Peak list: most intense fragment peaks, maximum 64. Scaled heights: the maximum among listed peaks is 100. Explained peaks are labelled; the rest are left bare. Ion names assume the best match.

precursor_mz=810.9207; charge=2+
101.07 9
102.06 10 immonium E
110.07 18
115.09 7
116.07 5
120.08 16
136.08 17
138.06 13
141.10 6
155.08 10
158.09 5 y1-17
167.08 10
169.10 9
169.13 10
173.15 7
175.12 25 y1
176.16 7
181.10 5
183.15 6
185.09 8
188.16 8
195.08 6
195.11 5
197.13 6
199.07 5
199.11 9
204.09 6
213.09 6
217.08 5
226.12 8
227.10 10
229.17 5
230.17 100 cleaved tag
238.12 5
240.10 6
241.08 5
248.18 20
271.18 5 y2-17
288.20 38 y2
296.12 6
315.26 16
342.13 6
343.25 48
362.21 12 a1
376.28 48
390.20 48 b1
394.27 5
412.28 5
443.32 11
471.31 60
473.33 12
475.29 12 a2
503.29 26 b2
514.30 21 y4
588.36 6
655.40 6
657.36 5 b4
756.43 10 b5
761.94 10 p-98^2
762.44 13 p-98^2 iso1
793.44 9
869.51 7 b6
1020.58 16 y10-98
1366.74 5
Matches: {"[TMT6plex]-C[Carbamidomethyl]LPGVLAS[Phospho]PELR": 0.99}
Chemical formula: C65[13C]4H119N17[15N]O22PS | Calculated monoisotopic mass: 1619.8309 Da | Explained intensity: 41% | Bonds covered: 8 of 11 | Order not fixed by the main ion series: P3-G4, A7-S8, P9-E10

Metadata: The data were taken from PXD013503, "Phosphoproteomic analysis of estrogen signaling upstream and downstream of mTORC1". Organism(s): Homo sapiens. Instrument for these spectra: Q Exactive.